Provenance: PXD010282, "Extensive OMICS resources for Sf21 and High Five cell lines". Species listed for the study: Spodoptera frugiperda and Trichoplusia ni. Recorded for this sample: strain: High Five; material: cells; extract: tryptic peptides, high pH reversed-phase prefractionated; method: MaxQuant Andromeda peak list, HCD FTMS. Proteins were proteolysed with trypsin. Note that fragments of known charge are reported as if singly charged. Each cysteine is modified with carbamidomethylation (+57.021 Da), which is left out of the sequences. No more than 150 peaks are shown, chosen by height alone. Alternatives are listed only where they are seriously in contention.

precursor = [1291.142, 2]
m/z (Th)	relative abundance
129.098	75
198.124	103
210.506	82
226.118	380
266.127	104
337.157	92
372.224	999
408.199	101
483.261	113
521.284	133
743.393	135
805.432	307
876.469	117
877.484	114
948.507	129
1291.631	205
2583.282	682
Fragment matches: y3 +PQK (372.224); y6 +LEE (743.393); b3 +HGA (266.127); b5 +AA (408.199); b6 +L (521.284); b9 +GNL (805.432); b10 +A (876.469); y4-H2O (483.261); internal PQ-CO (198.124); internal PQ (226.118)
Best match: HGAAALGNLAASLGDSGMMLLEEPQK
Probability: 90%
Other contenders: nothing close
PTMs: none; Matched intensity: 64%; Cleavages seen: 7 of 25; From protein: Fatty acid synthase (LOC113498344, A0A7E5W0P0); Protein's organism: Trichoplusia ni; Residues the ladder does not order: H1-A3, G7-L9, A11-L20, L21-E23, P24-K26